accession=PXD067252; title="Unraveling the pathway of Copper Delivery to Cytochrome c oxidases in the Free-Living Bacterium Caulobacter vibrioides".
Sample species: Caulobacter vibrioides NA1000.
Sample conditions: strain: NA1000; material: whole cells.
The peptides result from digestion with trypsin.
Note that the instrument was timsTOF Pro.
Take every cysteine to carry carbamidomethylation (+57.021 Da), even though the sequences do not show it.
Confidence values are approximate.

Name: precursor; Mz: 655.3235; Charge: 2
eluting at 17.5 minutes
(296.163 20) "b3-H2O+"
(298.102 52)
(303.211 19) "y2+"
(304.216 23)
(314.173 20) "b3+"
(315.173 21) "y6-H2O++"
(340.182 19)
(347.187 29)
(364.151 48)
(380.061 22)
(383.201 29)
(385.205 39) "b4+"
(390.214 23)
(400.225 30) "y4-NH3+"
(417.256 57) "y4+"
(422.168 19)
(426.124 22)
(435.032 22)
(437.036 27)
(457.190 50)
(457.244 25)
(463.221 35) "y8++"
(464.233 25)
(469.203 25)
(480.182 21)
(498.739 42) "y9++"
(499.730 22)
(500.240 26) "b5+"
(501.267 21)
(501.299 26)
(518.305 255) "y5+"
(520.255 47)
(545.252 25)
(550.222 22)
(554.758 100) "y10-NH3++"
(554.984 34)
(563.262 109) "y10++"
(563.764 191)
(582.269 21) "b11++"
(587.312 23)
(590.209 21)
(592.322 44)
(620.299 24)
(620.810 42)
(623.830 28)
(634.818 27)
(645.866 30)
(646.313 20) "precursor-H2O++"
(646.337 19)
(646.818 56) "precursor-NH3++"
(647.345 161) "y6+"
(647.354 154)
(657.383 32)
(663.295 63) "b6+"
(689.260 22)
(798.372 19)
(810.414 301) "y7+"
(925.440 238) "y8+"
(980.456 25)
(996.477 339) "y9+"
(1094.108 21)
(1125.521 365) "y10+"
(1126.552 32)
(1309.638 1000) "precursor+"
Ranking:
* ALEADYETGGRK (confidence 99%)
Theoretical neutral mass: 1308.6310 Da | Mass error: +1.1 ppm | Bond coverage: 9 of 11 | Species: Caulobacter vibrioides | Order not shown by the fragments: A1-L2